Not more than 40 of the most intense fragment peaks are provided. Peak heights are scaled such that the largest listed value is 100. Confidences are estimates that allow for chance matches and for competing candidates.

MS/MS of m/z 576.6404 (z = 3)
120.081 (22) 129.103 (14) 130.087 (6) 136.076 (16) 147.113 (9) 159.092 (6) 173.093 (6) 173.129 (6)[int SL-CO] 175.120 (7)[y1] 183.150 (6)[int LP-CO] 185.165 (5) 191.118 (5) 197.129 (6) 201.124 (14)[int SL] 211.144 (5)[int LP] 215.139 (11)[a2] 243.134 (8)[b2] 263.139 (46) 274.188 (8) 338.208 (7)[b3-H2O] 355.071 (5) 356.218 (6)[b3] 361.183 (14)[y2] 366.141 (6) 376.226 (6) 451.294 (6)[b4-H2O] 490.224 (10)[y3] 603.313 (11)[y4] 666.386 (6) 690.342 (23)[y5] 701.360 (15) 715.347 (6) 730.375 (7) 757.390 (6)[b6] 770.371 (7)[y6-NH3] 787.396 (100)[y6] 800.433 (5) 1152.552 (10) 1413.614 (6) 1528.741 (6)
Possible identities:
  EILIQC(+57.02)ALPSLEE(+57.02)R (prob. 0.75)

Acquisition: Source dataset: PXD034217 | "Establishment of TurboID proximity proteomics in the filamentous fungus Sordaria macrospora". Sample: Sordaria macrospora. Conditions of this sample: material: mycelium; medium: Sordaria Westergaard's medium with 50 nM biotin and 40 mg/L arginine; time: 4 days growth; treatment: biotin boost 10 µM, 30 min; extract: biotin affinity purification (Strep-Tactin). The protease here was trypsin. Instrument of acquisition: Q Exactive HF. Fragments with a clear isotope pattern were recalculated as singly charged ions.